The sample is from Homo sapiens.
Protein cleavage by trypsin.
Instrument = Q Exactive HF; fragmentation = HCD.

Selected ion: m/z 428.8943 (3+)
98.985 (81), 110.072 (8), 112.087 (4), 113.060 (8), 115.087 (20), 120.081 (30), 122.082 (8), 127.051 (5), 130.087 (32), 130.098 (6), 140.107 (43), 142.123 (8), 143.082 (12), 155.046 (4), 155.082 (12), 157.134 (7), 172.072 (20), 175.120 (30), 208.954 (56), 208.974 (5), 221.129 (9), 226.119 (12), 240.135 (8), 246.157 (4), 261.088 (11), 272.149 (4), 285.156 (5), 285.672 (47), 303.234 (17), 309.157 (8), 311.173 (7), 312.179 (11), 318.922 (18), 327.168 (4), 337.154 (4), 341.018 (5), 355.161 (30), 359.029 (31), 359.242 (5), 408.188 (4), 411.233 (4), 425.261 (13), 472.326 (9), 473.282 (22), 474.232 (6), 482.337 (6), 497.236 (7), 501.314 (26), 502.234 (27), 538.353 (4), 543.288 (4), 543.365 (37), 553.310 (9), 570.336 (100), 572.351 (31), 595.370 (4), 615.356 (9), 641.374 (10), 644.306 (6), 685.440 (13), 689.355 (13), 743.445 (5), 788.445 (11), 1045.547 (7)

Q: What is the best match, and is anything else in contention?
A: AAPGAEFAPNK[Propionyl]R [90%]

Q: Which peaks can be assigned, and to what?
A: y1 (175.120) | y2 (359.242) | y3 (473.282) | y4 (570.336) | y4^2 (285.672) | y5 (641.374) | y6 (788.445) | y9 (1045.547) | b2 (143.082) | b3 (240.135) | b6 (497.236) | b7 (644.306) | y4-NH3 (553.310) | a2 (115.087) | APG internal (226.119) | PGAE internal (355.161) | PGAEF internal (502.234) | imm R-NH3 (112.087) | imm F (120.081)

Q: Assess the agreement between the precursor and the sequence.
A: We calculate m/z 428.8947, so the error is -0.9 ppm.

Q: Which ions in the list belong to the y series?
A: y1, y2, y3, y4, y5, y6 and y9.

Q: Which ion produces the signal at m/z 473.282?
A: The m/z 473.282 peak is y3, meaning the last 3 residues (NKR), charge 1+.

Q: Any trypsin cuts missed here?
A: None were missed.